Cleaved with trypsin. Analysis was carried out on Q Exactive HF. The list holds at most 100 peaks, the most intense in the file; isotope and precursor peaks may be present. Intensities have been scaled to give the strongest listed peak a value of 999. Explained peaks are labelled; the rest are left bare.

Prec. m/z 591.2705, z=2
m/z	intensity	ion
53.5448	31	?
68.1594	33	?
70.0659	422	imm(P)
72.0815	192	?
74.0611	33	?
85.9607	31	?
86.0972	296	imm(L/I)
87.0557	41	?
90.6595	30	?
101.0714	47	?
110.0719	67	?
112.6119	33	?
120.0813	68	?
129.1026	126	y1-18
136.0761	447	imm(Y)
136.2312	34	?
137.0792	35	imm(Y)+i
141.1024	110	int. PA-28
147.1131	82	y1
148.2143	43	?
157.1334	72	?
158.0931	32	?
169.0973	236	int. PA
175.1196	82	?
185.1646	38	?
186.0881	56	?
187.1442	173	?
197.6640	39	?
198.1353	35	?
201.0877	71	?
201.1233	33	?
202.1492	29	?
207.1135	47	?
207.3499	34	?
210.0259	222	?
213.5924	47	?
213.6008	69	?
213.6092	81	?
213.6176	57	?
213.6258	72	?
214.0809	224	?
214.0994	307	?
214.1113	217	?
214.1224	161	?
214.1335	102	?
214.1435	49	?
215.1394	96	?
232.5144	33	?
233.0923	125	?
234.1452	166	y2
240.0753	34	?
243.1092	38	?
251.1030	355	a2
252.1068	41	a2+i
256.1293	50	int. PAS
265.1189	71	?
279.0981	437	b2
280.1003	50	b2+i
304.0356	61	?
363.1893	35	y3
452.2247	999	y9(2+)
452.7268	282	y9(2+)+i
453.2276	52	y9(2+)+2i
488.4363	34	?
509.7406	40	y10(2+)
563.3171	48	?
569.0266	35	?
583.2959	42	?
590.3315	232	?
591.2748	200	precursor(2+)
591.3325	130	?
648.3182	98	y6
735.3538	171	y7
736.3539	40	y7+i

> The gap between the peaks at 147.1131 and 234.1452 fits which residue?
The difference is 87.0321, which corresponds to serine (S), residue mass 87.0320.

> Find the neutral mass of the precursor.
1180.526 Da; that is (m/z − 1.00728) times 2.

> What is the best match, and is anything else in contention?
YDPASGLDESK (99%)

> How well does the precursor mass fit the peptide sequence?
By calculation the m/z is 591.2697, which means an error of +1.4 ppm.

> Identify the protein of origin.
Cytoplasmic protein (CNAG_07838, J9VZV2), residues 220 to 230.